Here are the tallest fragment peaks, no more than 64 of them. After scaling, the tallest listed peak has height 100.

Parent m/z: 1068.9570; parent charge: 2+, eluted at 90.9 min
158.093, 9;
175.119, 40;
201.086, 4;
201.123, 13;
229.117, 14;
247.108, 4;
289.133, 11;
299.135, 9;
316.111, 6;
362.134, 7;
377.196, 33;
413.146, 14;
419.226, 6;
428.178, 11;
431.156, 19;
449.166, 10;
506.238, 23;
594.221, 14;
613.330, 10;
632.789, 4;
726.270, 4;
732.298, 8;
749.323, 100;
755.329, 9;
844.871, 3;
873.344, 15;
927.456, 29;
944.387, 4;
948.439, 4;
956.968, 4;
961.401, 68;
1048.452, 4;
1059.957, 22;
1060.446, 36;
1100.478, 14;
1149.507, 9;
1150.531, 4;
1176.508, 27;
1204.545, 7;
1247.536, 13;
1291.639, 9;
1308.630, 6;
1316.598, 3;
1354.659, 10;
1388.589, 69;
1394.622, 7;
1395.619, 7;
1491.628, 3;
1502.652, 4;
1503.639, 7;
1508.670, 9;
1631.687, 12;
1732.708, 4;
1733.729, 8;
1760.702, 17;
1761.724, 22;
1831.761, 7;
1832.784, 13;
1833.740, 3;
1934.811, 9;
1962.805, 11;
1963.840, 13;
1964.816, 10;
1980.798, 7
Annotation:
158.09,y1-NH3
175.12,y1
201.09,internal EA
247.11,a2
289.13,y2-NH3
362.13,b3
377.20,y3
431.16,b4-H2O
449.17,b4
506.24,y4
594.22,b5-H2O
632.79,y10++
726.27,b6
732.30,y6-NH3
749.32,y6
844.87,y13++
873.34,b7
961.40,y8
1059.96,precursor-H2O++
1060.45,precursor-NH3++
1100.48,y9-NH3
1176.51,b9
1247.54,y10-NH3
1388.59,b11
1394.62,y11-NH3
1395.62,y11-NH3 isotope
1508.67,y12-NH3
1631.69,b13
1760.70,b14
1831.76,b15
1962.81,b16
Best hit: [Gln->pyro-Glu]-QYSSYNFFRPDNEEAMR
Estimated confidence: 99%
Mods: cyclisation to pyroglutamate on the N-terminus | Formula: C94H129N25O31S | Calculated monoisotopic mass: 2135.9007 Da | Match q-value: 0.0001 | Measured neutral mass: 2135.899 Da | Residues the ladder does not order: Q1-S3, Y5-N6, F8-R9, P10-D11, N12-E13

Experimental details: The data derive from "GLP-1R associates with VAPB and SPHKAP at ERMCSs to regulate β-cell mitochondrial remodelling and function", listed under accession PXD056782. Organism: Rattus norvegicus. Sample details: material: beta cell line (insulinoma cells); extract: anti-FLAG co-immunoprecipitate, on-bead tryptic digest. Protease for the digest: trypsin. For these measurements the instrument was Q Exactive and fragmentation was done by HCD.